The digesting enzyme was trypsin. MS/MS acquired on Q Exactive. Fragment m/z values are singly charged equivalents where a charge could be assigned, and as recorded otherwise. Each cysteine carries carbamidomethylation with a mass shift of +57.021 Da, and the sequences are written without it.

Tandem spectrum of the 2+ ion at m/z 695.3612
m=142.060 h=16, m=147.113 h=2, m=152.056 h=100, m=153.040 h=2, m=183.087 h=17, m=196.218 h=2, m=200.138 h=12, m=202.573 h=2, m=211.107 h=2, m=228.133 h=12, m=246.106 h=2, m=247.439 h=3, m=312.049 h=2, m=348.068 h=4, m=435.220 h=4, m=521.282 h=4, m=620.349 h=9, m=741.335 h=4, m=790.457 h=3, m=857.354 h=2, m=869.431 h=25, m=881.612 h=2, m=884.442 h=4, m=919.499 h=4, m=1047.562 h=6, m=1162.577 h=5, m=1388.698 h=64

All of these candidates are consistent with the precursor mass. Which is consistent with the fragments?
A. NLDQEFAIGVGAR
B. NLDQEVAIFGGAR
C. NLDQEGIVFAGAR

Chosen: C (NLDQEGIVFAGAR).

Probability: 0.99
Identified fragments:
  869.431 b8
  200.138 a2
  228.133 b2
  620.349 y6
  1047.562 y10
  1162.577 y11
  919.499 y9
  521.282 y5
  790.457 y8
  211.107 b2-NH3